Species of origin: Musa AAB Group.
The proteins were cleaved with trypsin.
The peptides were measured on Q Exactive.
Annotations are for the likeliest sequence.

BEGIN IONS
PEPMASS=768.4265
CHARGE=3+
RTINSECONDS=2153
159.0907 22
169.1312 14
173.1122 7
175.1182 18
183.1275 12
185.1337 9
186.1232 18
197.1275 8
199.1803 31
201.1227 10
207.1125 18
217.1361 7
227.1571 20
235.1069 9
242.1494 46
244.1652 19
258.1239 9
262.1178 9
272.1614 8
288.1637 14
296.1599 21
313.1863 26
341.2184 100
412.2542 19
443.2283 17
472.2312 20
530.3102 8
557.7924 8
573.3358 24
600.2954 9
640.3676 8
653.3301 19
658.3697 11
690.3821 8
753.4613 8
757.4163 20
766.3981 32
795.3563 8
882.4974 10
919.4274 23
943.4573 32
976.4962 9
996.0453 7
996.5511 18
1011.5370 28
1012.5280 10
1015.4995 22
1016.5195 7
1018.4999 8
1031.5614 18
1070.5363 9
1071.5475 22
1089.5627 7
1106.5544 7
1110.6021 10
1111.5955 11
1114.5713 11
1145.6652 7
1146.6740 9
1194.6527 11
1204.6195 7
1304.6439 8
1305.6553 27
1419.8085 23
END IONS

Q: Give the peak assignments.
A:
341.2184: y(3)
242.1494: b(3)
1011.5370: y(9)
313.1863: b(4)
1419.8085: y(13)
159.0907: immonium W
244.1652: y(2)
412.2542: y(4)
1031.5614: y(19)++
882.4974: y(8)
1110.6021: y(10)
640.3676: y(6)
996.0453: y(18)++

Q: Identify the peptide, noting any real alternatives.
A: AAVAWEAGKPLVVEEIEVAPPK - 0.99
Probably mixed in: IATTRDDIEVVAVNDPFIDAK/3 at m/z 768.07, with y(6) 690.3821, b(9) 1015.4995, y(10) 1089.5627, b(10) 1114.5713